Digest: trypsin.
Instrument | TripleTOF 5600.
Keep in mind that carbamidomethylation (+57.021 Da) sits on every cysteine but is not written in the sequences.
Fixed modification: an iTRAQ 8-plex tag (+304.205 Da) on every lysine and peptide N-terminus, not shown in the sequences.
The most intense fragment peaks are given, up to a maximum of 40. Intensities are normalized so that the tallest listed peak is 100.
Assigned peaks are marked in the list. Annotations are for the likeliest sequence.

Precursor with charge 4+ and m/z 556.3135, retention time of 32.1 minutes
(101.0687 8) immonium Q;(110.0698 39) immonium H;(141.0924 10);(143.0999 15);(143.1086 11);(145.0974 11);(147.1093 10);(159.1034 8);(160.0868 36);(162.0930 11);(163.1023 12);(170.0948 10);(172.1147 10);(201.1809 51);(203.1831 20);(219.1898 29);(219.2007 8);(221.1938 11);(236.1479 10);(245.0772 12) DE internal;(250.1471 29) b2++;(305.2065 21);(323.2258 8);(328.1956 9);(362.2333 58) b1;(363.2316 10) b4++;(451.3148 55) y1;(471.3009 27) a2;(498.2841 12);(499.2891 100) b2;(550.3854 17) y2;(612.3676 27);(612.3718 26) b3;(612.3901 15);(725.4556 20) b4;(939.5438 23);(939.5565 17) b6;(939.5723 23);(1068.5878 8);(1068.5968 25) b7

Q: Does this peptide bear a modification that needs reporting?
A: Nope.

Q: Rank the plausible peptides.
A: GHILVDEFQNTNVK
Probability: 99%

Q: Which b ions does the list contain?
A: b1, b2, b3, b4, b6 and b7.